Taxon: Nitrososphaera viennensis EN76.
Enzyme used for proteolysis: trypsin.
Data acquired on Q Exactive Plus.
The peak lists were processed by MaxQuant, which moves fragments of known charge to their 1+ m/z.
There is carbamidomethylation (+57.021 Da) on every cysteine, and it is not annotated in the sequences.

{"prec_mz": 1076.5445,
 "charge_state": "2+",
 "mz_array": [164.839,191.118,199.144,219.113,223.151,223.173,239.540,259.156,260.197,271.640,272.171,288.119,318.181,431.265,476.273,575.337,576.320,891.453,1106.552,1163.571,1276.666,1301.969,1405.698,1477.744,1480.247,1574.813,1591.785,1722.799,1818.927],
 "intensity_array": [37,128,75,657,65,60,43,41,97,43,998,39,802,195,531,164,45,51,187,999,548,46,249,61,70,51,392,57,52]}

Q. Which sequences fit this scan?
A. {"AFVLMNAELGSEDSLVSELK": "99%"}

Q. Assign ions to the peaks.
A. 191.118 is a(2), 219.113 is b(2), 260.197 is y(2), 318.181 is b(3), 431.265 is b(4), 476.273 is y(4), 575.337 is y(5), 1106.552 is y(10), 1163.571 is y(11), 1276.666 is y(12), 1405.698 is y(13)

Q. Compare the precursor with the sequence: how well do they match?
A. Referenced to the computed m/z of 1076.5457, the error is -1.2 ppm.

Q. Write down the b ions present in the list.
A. b2, b3 and b4.

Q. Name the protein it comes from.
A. Putative transcriptional regulator, AsnC family (NVIE_029220, A0A060HPZ5), residues 4 to 23.